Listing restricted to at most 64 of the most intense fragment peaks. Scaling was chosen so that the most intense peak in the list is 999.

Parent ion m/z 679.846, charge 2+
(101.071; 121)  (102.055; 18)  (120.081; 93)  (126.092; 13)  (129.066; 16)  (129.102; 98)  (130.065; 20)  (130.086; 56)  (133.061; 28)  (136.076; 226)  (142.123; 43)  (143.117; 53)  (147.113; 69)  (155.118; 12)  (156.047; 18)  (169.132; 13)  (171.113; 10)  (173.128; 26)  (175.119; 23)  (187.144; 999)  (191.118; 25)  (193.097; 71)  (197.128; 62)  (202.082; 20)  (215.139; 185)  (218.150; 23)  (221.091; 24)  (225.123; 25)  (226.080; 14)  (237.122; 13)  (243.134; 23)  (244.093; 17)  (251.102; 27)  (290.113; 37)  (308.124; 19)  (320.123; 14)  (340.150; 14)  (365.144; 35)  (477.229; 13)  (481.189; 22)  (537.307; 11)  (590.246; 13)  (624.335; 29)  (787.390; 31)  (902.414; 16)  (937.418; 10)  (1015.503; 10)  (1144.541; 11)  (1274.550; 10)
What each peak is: 102.055 [imm E] | 129.102 [y1-H2O] | 130.086 [y1-NH3] | 136.076 [imm Y] | 147.113 [y1] | 187.144 [a2] | 197.128 [b2-H2O] | 202.082 [int. SN] | 215.139 [b2] | 225.123 [int. IE-H2O] | 243.134 [int. IE] | 251.102 [int. YS] | 365.144 [int. YSN] | 537.307 [y4] | 624.335 [y5] | 787.390 [y6] | 902.414 [y7] | 1015.503 [y8] | 1144.541 [y9]
Proposed sequence: TIELDYSNYIK - 0.99
Mods: none; Molecular formula: C62H95N13O21; Monoisotopic mass: 1357.6765 Da; Cleavages seen: 7 of 10; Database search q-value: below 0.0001; From protein: Ribosomal processing cysteine protease Prp (BG04_1652, A0A0B6ARX3); Protein positions: 96-106; Protein's organism: Priestia megaterium; Neutral mass: 1357.677 Da; Stretches of unproven order: T1-I2, N8-I10

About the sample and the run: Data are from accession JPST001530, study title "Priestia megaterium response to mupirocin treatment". The sample analysed here came from Priestia megaterium NBRC 15308 = ATCC 14581. The enzyme used for digestion was trypsin. These spectra were measured on Q Exactive.